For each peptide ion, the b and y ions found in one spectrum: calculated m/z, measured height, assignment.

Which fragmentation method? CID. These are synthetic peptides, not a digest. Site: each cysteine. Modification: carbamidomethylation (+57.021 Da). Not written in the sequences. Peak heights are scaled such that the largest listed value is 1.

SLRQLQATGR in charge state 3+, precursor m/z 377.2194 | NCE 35
```
201.12	0.13 <b2>;
202.62	0.03 <y4^2+>;
232.14	0.08 <y2>;
243.15	0.02 <b4^2+>;
266.65	0.05 <y5^2+>;
299.69	0.26 <b5^2+>;
323.19	0.04 <y6^2+>;
333.19	0.29 <y3>;
357.22	0.04 <b3>;
363.72	0.79 <b6^2+>;
387.22	0.03 <y7^2+>;
399.24	0.13 <b7^2+>;
404.23	1.00 <y4>;
449.76	0.08 <b8^2+>;
465.27	0.61 <y8^2+>;
478.27	0.02 <b9^2+>;
485.28	0.07 <b4>;
521.81	0.02 <y9^2+>;
532.28	0.20 <y5>;
598.37	0.12 <b5>;
726.43	0.02 <b6>
```

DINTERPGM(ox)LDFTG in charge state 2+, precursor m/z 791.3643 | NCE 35
```
324.16	0.04 <y3>;
343.16	0.02 <b3>;
439.18	0.02 <y4>;
444.21	0.03 <b4>;
552.27	0.04 <y5>;
572.28	0.01 <b10^2+>;
573.25	0.06 <b5>;
620.29	0.03 <y11^2+>;
629.79	0.07 <b11^2+>;
677.31	0.15 <y12^2+>;
699.30	0.03 <y6>;
703.32	0.58 <b12^2+>;
729.35	0.53 <b6>;
733.85	0.01 <y13^2+>;
753.85	1.00 <b13^2+>;
756.32	0.02 <y7>;
853.38	0.45 <y8>;
883.43	0.02 <b8>;
1009.48	0.27 <y9>;
1030.46	0.14 <b9>;
1138.52	0.08 <y10>;
1143.55	0.13 <b10>;
1239.57	0.08 <y11>;
1258.57	0.15 <b11>;
1353.61	0.02 <y12>;
1405.64	0.10 <b12>
```

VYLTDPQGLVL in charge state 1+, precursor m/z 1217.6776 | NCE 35
```
592.30	0.01 <b5>;
626.39	0.30 <y6>;
741.41	0.06 <y7>;
817.41	0.05 <b7>;
842.46	0.03 <y8>;
874.43	0.06 <b8>;
955.55	0.06 <y9>;
987.51	0.67 <b9>;
1086.58	1.00 <b10>
```

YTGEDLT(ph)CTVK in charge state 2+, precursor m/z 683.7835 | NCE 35
```
246.18	0.07 <y2>;
265.12	0.31 <b2>;
322.14	0.03 <b3>;
344.64	0.03 <y5^2+>;
347.23	0.11 <y3>;
401.18	0.02 <y6^2+>;
451.18	0.15 <b4>;
458.70	0.06 <y7^2+>;
507.26	0.32 <y4>;
523.22	0.02 <y8^2+>;
551.73	0.22 <y9^2+>;
566.21	0.21 <b5>;
602.25	0.33 <y10^2+>;
688.27	0.03 <y5>;
801.36	0.17 <y6>;
860.31	0.03 <b7>;
916.38	0.39 <y7>;
1020.34	0.01 <b8>;
1045.43	0.05 <y8>;
1102.45	1.00 <y9>;
1121.39	0.02 <b9>;
1203.50	0.07 <y10>;
1220.45	0.09 <b10>
```

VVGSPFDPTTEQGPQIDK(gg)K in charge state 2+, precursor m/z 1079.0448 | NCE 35
```
343.20	0.01 <b4>;
389.25	0.23 <y2>;
504.28	0.15 <y3>;
587.32	0.03 <b6>;
617.36	0.03 <y4>;
702.35	0.25 <b7>;
728.38	0.13 <y12^2+>;
785.89	0.04 <y13^2+>;
842.47	0.11 <y6>;
899.49	0.31 <y7>;
900.45	0.09 <b9>;
907.95	0.65 <y15^2+>;
951.47	0.13 <y16^2+>;
979.98	0.32 <y17^2+>;
1001.49	0.03 <b10>;
1005.99	0.02 <b18^2+>;
1027.55	0.05 <y8>;
1029.51	0.04 <y18^2+>;
1130.54	0.04 <b11>;
1156.60	0.09 <y9>;
1257.64	0.09 <y10>;
1258.59	0.09 <b12>;
1315.62	0.03 <b13>;
1358.69	0.03 <y11>;
1455.74	1.00 <y12>;
1540.73	0.02 <b15>;
1570.77	0.15 <y13>;
1653.81	0.06 <b16>;
1717.84	0.02 <y14>;
1768.84	0.16 <b17>;
1814.89	0.06 <y15>
```

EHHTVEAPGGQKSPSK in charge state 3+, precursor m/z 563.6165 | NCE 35
```
267.11	0.17 <b2>;
331.20	0.04 <y3>;
402.69	0.02 <b7^2+>;
404.17	0.04 <b3>;
418.23	0.02 <y4>;
443.24	0.35 <y9^2+>;
478.76	0.46 <y10^2+>;
479.72	0.04 <b9^2+>;
543.28	0.09 <y11^2+>;
546.32	0.22 <y5>;
592.82	0.07 <y12^2+>;
643.34	0.35 <y13^2+>;
679.83	0.02 <b13^2+>;
711.87	1.00 <y14^2+>;
733.33	0.07 <b6>;
771.87	0.07 <b15^2+>;
788.43	0.04 <y8>;
804.36	0.07 <b7>;
885.48	0.07 <y9>
```

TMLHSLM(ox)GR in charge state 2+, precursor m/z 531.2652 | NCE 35
```
175.12	0.05 <y1>;
232.14	0.05 <y2>;
233.10	0.26 <b2>;
242.12	0.01 <b4^2+>;
246.63	0.02 <y4^2+>;
285.64	0.02 <b5^2+>;
290.15	0.01 <y5^2+>;
342.18	0.01 <b6^2+>;
346.18	0.08 <b3>;
358.68	0.66 <y6^2+>;
379.18	0.11 <y3>;
415.70	1.00 <b7^2+>;
444.21	0.05 <b8^2+>;
480.74	0.14 <y8^2+>;
483.24	0.36 <b4>;
492.26	0.30 <y4>;
570.27	0.15 <b5>;
579.29	0.92 <y5>;
683.35	0.07 <b6>;
716.35	0.76 <y6>;
829.43	0.35 <y7>;
830.39	0.13 <b7>;
887.41	0.05 <b8>
```

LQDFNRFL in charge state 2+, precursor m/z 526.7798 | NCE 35
```
242.15	0.28 <b2>;
279.17	0.09 <y2>;
348.70	0.02 <y5^2+>;
357.18	0.12 <b3>;
387.70	0.06 <b6^2+>;
406.21	0.02 <y6^2+>;
435.27	0.08 <y3>;
461.23	0.77 <b7^2+>;
470.24	0.38 <y7^2+>;
504.25	0.30 <b4>;
549.31	0.11 <y4>;
618.29	0.02 <b5>;
696.38	0.16 <y5>;
774.39	0.11 <b6>;
811.41	1.00 <y6>;
921.46	0.08 <b7>;
939.47	0.03 <y7>
```

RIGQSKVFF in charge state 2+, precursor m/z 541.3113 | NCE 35
```
166.09	0.05 <y1>;
270.19	0.02 <b2>;
313.15	0.48 <y2>;
314.18	0.07 <y5^2+>;
327.21	0.05 <b3>;
335.70	0.02 <b6^2+>;
385.24	0.38 <b7^2+>;
412.22	0.02 <y3>;
455.27	0.16 <b4>;
458.77	0.99 <b8^2+>;
463.26	0.02 <y8^2+>;
627.35	0.02 <y5>;
670.40	0.50 <b6>;
769.47	1.00 <b7>;
916.54	0.06 <b8>;
925.51	0.01 <y8>
```

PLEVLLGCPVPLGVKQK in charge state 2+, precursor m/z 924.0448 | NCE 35
```
340.19	0.16 <b3>;
403.27	0.14 <y3>;
439.26	0.16 <b4>;
483.31	0.05 <y9^2+>;
502.33	0.05 <y4>;
552.34	0.24 <b5>;
559.36	0.16 <y5>;
563.33	0.05 <y10^2+>;
648.38	0.05 <y12^2+>;
665.42	0.38 <b6>;
672.44	0.16 <y6>;
704.92	0.08 <y13^2+>;
722.44	0.16 <b7>;
754.46	0.27 <y14^2+>;
769.49	1.00 <y7>;
786.96	0.14 <b15^2+>;
818.98	0.24 <y15^2+>;
850.99	0.30 <b16^2+>;
868.56	0.24 <y8>;
875.52	0.35 <y16^2+>;
882.48	0.62 <b8>;
965.61	0.49 <y9>;
979.53	0.05 <b9>;
1078.60	0.38 <b10>;
1125.64	0.30 <y10>;
1175.65	0.08 <b11>;
1182.67	0.89 <y11>;
1288.73	0.08 <b12>;
1295.75	0.38 <y12>;
1345.75	0.11 <b13>;
1408.83	0.19 <y13>;
1444.82	0.16 <b14>;
1507.90	0.05 <y14>;
1572.92	0.08 <b15>;
1700.98	0.14 <b16>
```